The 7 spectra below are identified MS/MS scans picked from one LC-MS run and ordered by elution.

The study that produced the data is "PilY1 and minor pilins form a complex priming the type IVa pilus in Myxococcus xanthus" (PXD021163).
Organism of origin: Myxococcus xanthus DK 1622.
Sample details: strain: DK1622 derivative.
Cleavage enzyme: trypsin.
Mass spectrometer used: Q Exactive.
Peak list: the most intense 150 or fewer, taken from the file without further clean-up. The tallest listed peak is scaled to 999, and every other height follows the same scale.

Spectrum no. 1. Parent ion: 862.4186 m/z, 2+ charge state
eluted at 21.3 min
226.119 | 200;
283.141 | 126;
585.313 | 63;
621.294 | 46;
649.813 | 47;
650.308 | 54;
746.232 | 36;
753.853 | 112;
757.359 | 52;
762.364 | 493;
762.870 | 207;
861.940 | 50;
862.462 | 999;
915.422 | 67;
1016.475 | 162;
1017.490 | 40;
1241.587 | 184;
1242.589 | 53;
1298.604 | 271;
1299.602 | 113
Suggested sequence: ISPQGPGATSAGDANAGPR - highly likely
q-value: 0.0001
Organism: Myxococcus xanthus
Order not shown by the fragments: I1-S2, P3-Q4, P6-A8, S10-A11, G12-D13, A14-R19
Marked peaks: PQ internal = 226.119; PQG internal = 283.141; y6 = 585.313; y14^2 = 621.294; y15^2 = 649.813; y17-NH3^2 = 753.853; y8 = 757.359; y17^2 = 762.364; y17^2 13C = 762.870; y10 = 915.422; y11 = 1016.475; y14 = 1241.587; y14 13C = 1242.589; y15 = 1298.604; y15 13C = 1299.602

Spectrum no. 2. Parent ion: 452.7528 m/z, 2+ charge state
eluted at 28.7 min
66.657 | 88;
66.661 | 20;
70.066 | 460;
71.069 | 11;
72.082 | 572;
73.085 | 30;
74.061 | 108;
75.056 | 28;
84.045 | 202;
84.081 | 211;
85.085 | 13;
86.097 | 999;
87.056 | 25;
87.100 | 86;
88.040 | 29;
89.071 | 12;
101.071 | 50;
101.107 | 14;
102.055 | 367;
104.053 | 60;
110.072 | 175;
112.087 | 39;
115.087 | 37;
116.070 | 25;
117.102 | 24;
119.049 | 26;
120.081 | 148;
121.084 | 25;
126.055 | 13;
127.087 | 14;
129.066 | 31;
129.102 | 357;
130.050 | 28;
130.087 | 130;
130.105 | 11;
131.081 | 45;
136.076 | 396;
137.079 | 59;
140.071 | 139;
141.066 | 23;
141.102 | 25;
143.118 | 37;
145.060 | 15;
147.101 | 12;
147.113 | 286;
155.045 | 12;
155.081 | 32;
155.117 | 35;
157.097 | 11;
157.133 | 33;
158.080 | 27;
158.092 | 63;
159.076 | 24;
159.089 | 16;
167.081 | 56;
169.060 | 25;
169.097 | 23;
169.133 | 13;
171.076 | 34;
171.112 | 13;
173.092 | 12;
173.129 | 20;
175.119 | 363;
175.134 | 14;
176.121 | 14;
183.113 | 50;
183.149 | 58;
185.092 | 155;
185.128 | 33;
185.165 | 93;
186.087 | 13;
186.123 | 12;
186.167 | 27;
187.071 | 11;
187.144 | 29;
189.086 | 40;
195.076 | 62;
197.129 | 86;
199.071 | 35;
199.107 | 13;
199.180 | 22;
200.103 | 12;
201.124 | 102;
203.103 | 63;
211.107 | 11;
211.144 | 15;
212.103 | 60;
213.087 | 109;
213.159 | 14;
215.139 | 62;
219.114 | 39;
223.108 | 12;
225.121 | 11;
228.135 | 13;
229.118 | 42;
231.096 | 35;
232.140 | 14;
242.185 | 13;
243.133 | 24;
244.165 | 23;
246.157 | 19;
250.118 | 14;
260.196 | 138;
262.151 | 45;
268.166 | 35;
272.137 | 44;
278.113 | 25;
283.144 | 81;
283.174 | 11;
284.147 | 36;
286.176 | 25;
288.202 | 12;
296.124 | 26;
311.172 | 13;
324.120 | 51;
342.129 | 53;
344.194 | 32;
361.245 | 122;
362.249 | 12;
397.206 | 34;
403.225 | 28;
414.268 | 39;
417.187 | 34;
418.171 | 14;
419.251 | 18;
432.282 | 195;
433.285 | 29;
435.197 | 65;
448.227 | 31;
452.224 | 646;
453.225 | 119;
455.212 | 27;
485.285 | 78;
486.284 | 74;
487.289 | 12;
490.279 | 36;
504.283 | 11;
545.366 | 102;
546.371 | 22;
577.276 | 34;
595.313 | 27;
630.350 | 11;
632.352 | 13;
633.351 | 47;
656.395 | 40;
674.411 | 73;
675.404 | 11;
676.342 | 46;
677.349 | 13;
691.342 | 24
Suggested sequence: ETELATLK - almost certain
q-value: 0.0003
Organism: Myxococcus xanthus
Order not shown by the fragments: E1-T2
Marked peaks: imm T = 74.061; imm E-H2O = 84.045; imm K-NH3 = 84.081; imm K-NH3 13C = 85.085; imm L/I = 86.097; imm L/I 13C = 87.100; imm K = 101.107; a1 = 102.055; y1-H2O = 129.102; y1-NH3 = 130.087; y1-H2O 13C = 130.105; y1 = 147.113; a2 = 203.103; b2-H2O = 213.087; b2 = 231.096; y2-H2O = 242.185; y2 = 260.196; LAT-H2O internal = 268.166; LAT internal = 286.176; b3-H2O = 342.129; y3 = 361.245; y3 13C = 362.249; y4-H2O = 414.268; y4 = 432.282; y4 13C = 433.285; b4-H2O = 455.212; y5 = 545.366; y5 13C = 546.371; y6-H2O = 656.395; y6 = 674.411

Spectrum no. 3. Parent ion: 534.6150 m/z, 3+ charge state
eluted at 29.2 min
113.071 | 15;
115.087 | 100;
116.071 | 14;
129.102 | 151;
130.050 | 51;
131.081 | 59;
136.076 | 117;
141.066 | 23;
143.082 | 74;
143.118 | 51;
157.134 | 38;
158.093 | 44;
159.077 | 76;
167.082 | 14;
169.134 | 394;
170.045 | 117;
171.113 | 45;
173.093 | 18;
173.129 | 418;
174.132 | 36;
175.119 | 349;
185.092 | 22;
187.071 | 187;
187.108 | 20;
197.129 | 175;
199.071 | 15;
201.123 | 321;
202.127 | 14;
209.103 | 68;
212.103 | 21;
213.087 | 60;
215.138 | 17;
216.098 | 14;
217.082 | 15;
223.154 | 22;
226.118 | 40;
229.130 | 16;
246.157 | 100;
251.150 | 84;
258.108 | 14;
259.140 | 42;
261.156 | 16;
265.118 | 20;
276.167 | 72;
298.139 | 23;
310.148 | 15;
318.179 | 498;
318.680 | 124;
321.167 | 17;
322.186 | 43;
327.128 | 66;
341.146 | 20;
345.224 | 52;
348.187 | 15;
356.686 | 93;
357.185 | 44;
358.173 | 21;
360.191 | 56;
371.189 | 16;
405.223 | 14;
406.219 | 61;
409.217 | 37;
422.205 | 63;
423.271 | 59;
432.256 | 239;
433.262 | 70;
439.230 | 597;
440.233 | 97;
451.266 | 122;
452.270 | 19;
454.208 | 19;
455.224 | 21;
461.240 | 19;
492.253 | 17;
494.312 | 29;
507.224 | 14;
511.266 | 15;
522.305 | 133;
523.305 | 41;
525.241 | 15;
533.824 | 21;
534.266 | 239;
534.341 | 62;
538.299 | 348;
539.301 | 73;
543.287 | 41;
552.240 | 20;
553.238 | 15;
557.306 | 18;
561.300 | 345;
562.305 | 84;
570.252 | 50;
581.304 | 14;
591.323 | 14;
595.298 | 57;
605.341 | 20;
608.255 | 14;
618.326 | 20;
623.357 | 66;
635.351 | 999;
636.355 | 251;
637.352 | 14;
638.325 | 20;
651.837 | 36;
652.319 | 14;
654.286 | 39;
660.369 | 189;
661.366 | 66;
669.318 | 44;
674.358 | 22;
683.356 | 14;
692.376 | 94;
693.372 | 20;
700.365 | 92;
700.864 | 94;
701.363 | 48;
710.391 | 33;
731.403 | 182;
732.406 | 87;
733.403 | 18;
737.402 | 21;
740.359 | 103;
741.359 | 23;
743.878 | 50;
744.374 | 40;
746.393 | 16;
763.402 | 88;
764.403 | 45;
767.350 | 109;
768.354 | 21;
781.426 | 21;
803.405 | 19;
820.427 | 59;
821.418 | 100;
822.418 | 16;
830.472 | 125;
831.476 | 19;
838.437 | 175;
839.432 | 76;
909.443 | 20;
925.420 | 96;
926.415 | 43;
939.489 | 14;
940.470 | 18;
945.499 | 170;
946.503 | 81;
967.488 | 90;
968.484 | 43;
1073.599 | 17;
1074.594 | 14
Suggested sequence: TVLHATSAGEPVYTR - almost certain
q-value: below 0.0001
Organism: Myxococcus xanthus
Order not shown by the fragments: T1-V2, L3-H4
Marked peaks: SA-CO internal = 131.081; imm Y = 136.076; SA-H2O internal = 141.066; y1-NH3 = 158.093; SA internal = 159.077; PV-CO internal = 169.134; AT internal = 173.093; a2 = 173.129; a2 13C = 174.132; y1 = 175.119; GE internal = 187.071; PV internal = 197.129; b2 = 201.123; b2 13C = 202.127; HA internal = 209.103; SAG internal = 216.098; LH-CO internal = 223.154; LH internal = 251.150; AGE internal = 258.108; y2-NH3 = 259.140; YT internal = 265.118; y2 = 276.167; y5^2 = 318.179; y5^2 13C = 318.680; LHA internal = 322.186; PVY internal = 360.191; y3-NH3 = 422.205; a4 = 423.271; y3 = 439.230; y3 13C = 440.233; b4 = 451.266; b4 13C = 452.270; PVYT internal = 461.240; a5 = 494.312; b5 = 522.305; b5 13C = 523.305; y4 = 538.299; y4 13C = 539.301; b6-H2O = 605.341; y5-NH3 = 618.326; b6 = 623.357; y5 = 635.351; y5 13C = 636.355; b7-H2O = 692.376; b7 = 710.391; y6-H2O = 746.393; b8 = 781.426; y7-H2O = 803.405; b9-H2O = 820.427; y7 = 821.418; y7 13C = 822.418; b9 = 838.437; a10 = 939.489; b10 = 967.488; b10 13C = 968.484

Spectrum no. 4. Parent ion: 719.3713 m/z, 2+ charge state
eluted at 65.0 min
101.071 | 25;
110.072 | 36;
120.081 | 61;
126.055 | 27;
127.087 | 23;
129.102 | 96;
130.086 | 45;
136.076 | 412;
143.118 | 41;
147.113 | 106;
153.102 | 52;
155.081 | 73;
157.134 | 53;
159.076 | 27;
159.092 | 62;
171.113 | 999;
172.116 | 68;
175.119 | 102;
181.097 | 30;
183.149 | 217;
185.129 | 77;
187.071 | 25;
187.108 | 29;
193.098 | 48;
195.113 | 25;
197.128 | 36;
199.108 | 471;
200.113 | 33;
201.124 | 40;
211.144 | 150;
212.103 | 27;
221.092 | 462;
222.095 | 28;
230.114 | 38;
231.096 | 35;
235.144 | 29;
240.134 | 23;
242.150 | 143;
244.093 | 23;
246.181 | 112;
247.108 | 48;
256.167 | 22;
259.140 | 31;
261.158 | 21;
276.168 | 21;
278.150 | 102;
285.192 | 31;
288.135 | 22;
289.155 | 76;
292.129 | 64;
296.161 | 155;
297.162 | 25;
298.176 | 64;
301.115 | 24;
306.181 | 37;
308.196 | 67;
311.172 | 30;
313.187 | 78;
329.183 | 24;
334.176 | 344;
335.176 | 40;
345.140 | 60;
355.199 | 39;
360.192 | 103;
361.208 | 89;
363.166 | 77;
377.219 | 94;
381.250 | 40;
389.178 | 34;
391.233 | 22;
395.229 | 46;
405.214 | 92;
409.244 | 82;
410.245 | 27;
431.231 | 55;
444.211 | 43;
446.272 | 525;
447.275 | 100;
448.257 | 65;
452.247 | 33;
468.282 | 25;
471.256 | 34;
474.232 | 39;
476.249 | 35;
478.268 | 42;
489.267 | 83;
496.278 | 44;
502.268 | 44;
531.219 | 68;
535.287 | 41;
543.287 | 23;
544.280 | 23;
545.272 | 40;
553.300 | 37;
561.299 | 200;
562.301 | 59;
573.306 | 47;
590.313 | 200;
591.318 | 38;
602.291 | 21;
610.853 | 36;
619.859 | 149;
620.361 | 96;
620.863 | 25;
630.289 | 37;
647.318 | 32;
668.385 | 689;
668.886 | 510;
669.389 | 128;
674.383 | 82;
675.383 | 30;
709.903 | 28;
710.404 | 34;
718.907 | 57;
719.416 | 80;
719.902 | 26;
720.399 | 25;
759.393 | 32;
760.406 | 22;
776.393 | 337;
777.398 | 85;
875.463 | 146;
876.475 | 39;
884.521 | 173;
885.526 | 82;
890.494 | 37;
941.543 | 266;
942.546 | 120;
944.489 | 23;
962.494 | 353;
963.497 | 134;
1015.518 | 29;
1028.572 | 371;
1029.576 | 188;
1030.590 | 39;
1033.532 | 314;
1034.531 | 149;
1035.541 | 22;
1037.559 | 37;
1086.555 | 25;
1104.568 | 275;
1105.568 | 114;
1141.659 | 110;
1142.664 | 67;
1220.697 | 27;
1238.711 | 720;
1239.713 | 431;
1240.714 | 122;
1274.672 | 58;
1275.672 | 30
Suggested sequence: YGLAASVWTQDVK - almost certain
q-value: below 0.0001
Organism: Myxococcus xanthus
Order not shown by the fragments: none
Marked peaks: imm Q = 101.071; y1-H2O = 129.102; y1-NH3 = 130.086; imm Y = 136.076; y1 = 147.113; imm W = 159.092; a2 = 193.098; AAS-H2O internal = 212.103; b2 = 221.092; b2 13C = 222.095; AAS internal = 230.114; GLA internal = 242.150; y2 = 246.181; LAA internal = 256.167; a3 = 306.181; GLAA internal = 313.187; AASV internal = 329.183; b3 = 334.176; b3 13C = 335.176; TQD internal = 345.140; y3 = 361.208; a4 = 377.219; b4 = 405.214; TQDV internal = 444.211; a5 = 448.257; y4-H2O = 471.256; SVWT internal = 474.232; b5 = 476.249; y4 = 489.267; WTQD internal = 531.219; y10-NH3^2 = 544.280; b6-H2O = 545.272; y5 = 590.313; y5 13C = 591.318; y6 = 776.393; y6 13C = 777.398; y7 = 875.463; y8-H2O = 944.489; y8 = 962.494; y8 13C = 963.497; y9-H2O = 1015.518; y9 = 1033.532; y9 13C = 1034.531; y9 13C2 = 1035.541; y10-H2O = 1086.555; y10 = 1104.568; y10 13C = 1105.568; y12 = 1274.672; y12 13C = 1275.672
Probably co-isolated: TPPLSGPILDGITR (2+, m/z 718.91): y1 = 175.119; b2 = 199.108; y2 = 276.168; b3 = 296.161; b4 = 409.244; y4 = 446.272; b5 = 496.278; b6 = 553.300; y5 = 561.299; y6 = 674.383; y8 = 884.521; y9 = 941.543; y10 = 1028.572; y11 = 1141.659; y12 = 1238.711

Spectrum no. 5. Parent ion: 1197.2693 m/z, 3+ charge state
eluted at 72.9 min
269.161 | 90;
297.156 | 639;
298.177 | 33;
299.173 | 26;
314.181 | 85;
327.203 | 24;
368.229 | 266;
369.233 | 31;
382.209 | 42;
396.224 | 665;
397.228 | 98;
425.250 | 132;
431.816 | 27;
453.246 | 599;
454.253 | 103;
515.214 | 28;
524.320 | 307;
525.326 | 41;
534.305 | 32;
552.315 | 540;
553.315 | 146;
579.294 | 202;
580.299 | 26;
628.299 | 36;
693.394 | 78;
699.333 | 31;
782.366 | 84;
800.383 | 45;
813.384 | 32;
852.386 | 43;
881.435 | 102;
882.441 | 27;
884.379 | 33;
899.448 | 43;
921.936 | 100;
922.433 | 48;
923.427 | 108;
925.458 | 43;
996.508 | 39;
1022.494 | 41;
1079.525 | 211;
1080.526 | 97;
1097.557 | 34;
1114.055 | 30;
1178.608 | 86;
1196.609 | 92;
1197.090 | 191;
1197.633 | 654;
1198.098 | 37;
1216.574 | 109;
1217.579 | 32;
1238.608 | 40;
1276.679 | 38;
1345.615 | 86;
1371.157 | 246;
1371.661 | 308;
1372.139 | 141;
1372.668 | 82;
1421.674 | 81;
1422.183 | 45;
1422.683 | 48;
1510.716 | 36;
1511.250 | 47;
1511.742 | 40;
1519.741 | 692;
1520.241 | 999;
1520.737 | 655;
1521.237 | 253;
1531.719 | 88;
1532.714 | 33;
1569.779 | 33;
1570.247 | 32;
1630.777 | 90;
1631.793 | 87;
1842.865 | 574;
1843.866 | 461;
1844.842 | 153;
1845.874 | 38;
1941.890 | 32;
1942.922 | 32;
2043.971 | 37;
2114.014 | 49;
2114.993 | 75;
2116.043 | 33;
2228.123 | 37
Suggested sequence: GVPGAAVPVTPASSGDIATVPDVSVEHGVAASDATTMR - highly likely
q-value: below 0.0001
Organism: Myxococcus xanthus
Order not shown by the fragments: G1-A5, P8-V9, P11-D16, A18-V20, P21-D22, S24-V25, A31-D33, A34-R38
Marked peaks: PGAA internal = 297.156; PVT internal = 298.177; GAAV internal = 299.173; b5 = 382.209; PGAAV internal = 396.224; PGAAV internal 13C = 397.228; a6 = 425.250; b6 = 453.246; b6 13C = 454.253; PASSGD internal = 515.214; a7 = 524.320; a7 13C = 525.326; b7-H2O = 534.305; b7 = 552.315; b7 13C = 553.315; y5 = 579.294; y5 13C = 580.299; y8 = 852.386; y18^2 = 921.936; y18^2 13C = 922.433; y9 = 923.427; y10 = 1022.494; y11 = 1079.525; y11 13C = 1080.526; y22^2 = 1114.055; y12 = 1216.574; y12 13C = 1217.579; y13 = 1345.615; y28^2 = 1371.157; y28^2 13C = 1371.661; y29^2 = 1421.674; y29^2 13C = 1422.183; y29^2 13C2 = 1422.683; y31^2 = 1519.741; y31^2 13C = 1520.241; y31^2 13C2 = 1520.737; y31^2 13C3 = 1521.237; y15 = 1531.719; y15 13C = 1532.714; y16 = 1630.777; y16 13C = 1631.793; y18 = 1842.865; y18 13C = 1843.866; y21 = 2114.014

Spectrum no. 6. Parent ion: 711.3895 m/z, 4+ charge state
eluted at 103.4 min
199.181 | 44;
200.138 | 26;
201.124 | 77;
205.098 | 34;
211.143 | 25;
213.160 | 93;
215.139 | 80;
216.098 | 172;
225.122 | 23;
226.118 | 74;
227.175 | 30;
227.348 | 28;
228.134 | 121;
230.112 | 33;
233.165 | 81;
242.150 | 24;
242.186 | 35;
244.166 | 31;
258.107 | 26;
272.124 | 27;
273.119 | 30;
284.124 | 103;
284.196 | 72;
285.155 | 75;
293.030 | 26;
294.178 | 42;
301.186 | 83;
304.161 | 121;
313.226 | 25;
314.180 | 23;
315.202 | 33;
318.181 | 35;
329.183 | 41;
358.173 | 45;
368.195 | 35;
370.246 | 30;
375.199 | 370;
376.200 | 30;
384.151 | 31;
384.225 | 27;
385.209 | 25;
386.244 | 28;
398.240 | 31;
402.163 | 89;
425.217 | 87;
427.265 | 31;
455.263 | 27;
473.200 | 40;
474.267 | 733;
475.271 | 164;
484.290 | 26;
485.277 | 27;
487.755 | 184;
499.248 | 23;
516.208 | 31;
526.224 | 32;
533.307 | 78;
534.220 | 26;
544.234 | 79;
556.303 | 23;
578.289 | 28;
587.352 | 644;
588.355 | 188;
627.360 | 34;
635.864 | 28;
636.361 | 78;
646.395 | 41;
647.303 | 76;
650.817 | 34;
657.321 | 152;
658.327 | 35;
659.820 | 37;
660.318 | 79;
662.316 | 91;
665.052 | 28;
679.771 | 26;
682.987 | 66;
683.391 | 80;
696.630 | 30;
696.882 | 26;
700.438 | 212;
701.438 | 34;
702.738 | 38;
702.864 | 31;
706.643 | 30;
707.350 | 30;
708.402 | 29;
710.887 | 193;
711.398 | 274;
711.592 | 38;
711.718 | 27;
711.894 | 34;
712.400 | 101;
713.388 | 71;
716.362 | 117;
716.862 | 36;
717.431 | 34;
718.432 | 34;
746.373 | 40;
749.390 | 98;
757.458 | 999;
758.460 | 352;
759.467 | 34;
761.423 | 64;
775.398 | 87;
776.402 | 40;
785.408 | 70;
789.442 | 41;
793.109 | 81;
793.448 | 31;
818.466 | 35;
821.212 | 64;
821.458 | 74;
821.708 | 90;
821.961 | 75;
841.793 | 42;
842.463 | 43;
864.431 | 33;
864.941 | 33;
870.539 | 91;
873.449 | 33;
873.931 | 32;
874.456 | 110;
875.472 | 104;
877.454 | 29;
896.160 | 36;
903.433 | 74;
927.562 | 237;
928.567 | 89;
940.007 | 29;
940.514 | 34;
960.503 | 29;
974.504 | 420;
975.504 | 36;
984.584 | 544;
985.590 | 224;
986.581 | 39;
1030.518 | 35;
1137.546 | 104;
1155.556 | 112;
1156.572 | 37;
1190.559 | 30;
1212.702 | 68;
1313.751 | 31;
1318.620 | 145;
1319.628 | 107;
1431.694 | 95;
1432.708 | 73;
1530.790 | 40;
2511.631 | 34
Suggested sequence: GASGEAALKPDASYLVTGGLGGLGLIVAER - almost certain
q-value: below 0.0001
Organism: Myxococcus xanthus
Order not shown by the fragments: G1-S3, P10-D11, A12-S13, T17-G19, E29-R30
Marked peaks: LI-CO internal = 199.181; VT internal = 201.124; LV internal = 213.160; b3 = 216.098; LI internal = 227.175; GGL internal = 228.134; LK internal = 242.186; GEA internal = 258.107; EAA internal = 272.124; b4 = 273.119; PDA internal = 284.124; LGL internal = 284.196; GGLG internal = 285.155; y5^2 = 294.178; y2 = 304.161; ALK internal = 313.226; TGGL internal = 329.183; y3-NH3 = 358.173; y3 = 375.199; y3 13C = 376.200; b5-H2O = 384.151; EAAL internal = 385.209; b5 = 402.163; y8-NH3^2 = 427.265; b6 = 473.200; y4 = 474.267; y4 13C = 475.271; y10-NH3^2 = 484.290; b11^2 = 499.248; b7-H2O = 526.224; PDASY internal = 534.220; b7 = 544.234; b13^2 = 578.289; y5 = 587.352; y5 13C = 588.355; PDASYL internal = 647.303; b14-H2O^2 = 650.817; b8 = 657.321; b8 13C = 658.327; b14^2 = 659.820; y6 = 700.438; y6 13C = 701.438; b15-H2O^2 = 707.350; b15^2 = 716.362; b15^2 13C = 716.862; y7 = 757.458; y7 13C = 758.460; y7 13C2 = 759.467; b9 = 785.408; b19-H2O^2 = 864.431; y8 = 870.539; b19^2 = 873.449; y9 = 927.562; y9 13C = 928.567; y10 = 984.584; y10 13C = 985.590; b13-H2O = 1137.546; b13 = 1155.556; b14 = 1318.620; b14 13C = 1319.628; b15 = 1431.694; b15 13C = 1432.708; b16 = 1530.790

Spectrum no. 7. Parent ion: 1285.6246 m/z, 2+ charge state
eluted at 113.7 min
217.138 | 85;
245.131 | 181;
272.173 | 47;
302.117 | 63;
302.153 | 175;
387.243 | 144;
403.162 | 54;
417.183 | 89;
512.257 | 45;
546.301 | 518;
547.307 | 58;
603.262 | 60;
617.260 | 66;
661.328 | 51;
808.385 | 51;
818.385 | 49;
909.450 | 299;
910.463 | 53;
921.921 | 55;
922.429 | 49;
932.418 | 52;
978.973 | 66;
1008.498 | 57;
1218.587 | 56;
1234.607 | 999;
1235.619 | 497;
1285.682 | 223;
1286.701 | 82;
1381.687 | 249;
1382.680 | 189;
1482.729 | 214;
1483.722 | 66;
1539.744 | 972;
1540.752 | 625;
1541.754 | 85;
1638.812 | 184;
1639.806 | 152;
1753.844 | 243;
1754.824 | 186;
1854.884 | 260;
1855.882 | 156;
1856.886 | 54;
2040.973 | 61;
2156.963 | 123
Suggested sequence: LMGIDWTDVGTFPEVTFDGSNLR - highly likely
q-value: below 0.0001
Organism: Myxococcus xanthus
Order not shown by the fragments: L1-M2, I4-D5, P13-E14, G19-R23
Marked peaks: a2 = 217.138; b2 = 245.131; b3 = 302.153; DWT internal = 403.162; MGID internal = 417.183; b5-H2O = 512.257; y5 = 546.301; y5 13C = 547.307; y6 = 661.328; y7 = 808.385; y8 = 909.450; b8 = 932.418; y9 = 1008.498; y11 = 1234.607; y11 13C = 1235.619; y12 = 1381.687; y12 13C = 1382.680; y13 = 1482.729; y13 13C = 1483.722; y14 = 1539.744; y14 13C = 1540.752; y14 13C2 = 1541.754; y15 = 1638.812; y15 13C = 1639.806; y16 = 1753.844; y17 = 1854.884; y17 13C = 1855.882; y17 13C2 = 1856.886; y18 = 2040.973